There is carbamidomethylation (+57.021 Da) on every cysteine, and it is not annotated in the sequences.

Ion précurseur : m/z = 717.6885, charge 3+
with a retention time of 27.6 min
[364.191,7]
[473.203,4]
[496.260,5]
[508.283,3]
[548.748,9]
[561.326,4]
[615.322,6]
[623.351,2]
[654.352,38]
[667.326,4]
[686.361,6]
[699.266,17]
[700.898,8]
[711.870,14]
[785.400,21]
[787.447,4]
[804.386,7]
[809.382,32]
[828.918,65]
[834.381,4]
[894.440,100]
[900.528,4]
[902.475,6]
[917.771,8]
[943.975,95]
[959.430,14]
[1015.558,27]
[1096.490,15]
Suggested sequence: TYVMSFDGETLQRYATIR
Posterior probability: 90%
Other possibilities: none found
Error: -1.4 ppm
Bonds covered: 8 of 17
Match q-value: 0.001
Neutral mass: 2150.044 Da
Peak annotations:
894.440: y15²⁺
943.975: y16²⁺
828.918: y14²⁺
654.352: y11²⁺
785.400: y13²⁺
711.870: y12²⁺
364.191: b3
561.326: y9²⁺
623.351: y5

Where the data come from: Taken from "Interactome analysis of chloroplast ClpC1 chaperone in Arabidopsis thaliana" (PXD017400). The sample was sourced from Arabidopsis thaliana. Experimental condition: material: rosette leaf, StrepTactin affinity eluate. Protease used: trypsin. Mass spectrometer used: Q Exactive.